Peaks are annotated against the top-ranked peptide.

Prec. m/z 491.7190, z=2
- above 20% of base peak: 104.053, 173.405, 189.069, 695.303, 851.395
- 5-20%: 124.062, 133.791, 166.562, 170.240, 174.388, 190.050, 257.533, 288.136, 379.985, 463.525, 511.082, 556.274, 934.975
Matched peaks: y(5) = 695.303, y(7) +GV = 851.395, b(2) +MG = 189.069, b(3) +V = 288.136, imm. M = 104.053
First choice: MGVDFEER, highly likely
Modified residues: none
Chemical formula: C41H63N11O15S
Monoisotopic mass: 981.4226 Da
Mass error: +0.9 ppm
Source protein: Putative peptidase (FEAC_09800, A0A0D8FVF7)
Location: 16-23
Organism: Ferrimicrobium acidiphilum
Neutral mass: 981.423 Da

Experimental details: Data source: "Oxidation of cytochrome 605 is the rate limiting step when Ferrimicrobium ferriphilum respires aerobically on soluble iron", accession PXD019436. Derived from Ferrimicrobium acidiphilum DSM 19497. Enzyme: trypsin. Recorded with HCD fragmentation (instrument: Orbitrap Fusion).